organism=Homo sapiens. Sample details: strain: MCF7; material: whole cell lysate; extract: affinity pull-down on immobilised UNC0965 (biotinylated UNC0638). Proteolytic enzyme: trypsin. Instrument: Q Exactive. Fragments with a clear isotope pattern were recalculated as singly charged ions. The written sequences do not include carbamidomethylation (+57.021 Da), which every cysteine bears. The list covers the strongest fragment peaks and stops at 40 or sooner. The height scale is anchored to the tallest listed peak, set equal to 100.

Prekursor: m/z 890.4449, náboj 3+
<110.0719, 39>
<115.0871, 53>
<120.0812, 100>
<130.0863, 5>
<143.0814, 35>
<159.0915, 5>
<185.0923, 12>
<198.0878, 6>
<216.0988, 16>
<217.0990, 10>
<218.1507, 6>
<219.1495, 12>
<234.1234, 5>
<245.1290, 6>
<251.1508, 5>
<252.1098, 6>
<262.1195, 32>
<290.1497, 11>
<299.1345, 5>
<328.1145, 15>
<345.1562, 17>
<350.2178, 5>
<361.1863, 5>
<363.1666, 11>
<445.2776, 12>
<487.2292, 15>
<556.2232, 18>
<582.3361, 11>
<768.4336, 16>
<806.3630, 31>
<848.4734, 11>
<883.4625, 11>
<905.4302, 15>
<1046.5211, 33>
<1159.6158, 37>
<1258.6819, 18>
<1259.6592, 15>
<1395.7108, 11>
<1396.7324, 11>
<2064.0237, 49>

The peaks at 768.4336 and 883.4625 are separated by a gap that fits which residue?
The gap comes to 115.0289. The residue that fits is aspartate (D), residue mass 115.0269.

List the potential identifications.
#1 (+43.01)-VFNTTPDDLDLHVIYDVSHNIAK (prob. 85%)

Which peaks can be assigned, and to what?
H immonium 110.0719; a1 115.0871; F immonium 120.0812; y1-NH3 130.0863; b1 143.0814; int. NT-H2O 198.0878; int. NT 216.0988; y2 218.1507; int. FN-CO 234.1234; int. LH 251.1508; int. HN 252.1098; int. FN 262.1195; b2 290.1497; int. PDD 328.1145; int. FNT-H2O 345.1562; int. LHV 350.2178; int. FNT 363.1666; y4 445.2776; b4-H2O 487.2292; int. PDDLD 556.2232; y5 582.3361; y7 768.4336; y8 883.4625; y9 1046.5211; y10 1159.6158; y11 1258.6819; y18 2064.0237